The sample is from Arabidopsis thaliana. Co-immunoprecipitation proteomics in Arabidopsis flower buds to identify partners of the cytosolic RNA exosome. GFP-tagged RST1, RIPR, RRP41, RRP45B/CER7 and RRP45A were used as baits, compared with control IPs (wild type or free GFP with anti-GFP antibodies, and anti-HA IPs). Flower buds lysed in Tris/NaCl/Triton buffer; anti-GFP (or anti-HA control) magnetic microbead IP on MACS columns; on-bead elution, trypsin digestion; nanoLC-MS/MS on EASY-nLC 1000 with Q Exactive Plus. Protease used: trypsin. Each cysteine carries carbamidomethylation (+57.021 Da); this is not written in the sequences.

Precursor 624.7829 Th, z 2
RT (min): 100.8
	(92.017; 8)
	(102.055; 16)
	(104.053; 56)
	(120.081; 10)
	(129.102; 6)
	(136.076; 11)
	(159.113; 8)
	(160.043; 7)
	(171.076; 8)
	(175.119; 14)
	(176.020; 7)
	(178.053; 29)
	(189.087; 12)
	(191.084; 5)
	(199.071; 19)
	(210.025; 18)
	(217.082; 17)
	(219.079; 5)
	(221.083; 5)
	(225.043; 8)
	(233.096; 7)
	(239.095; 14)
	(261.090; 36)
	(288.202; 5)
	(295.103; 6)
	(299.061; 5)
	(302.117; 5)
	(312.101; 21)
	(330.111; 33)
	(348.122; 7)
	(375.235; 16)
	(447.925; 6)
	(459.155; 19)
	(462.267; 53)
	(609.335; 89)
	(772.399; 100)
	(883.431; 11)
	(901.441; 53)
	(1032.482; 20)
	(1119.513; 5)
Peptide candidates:
#1 ESMEYFSSLR	99%
Calculated mass: 1247.5492 Da
Precursor mass error: +1.6 ppm
Fragment ions:
102.055  a1
104.053  M immonium
120.081  F immonium
136.076  Y immonium
175.119  y1
189.087  a2
191.084  int. SM-CO
199.071  b2-H2O
217.082  b2
219.079  int. SM
233.096  int. ME-CO
261.090  int. ME
288.202  y2
330.111  b3-H2O
348.122  b3
375.235  y3
459.155  b4-H2O
462.267  y4
609.335  y5
772.399  y6
883.431  y7-H2O
901.441  y7
1032.482  y8
1119.513  y9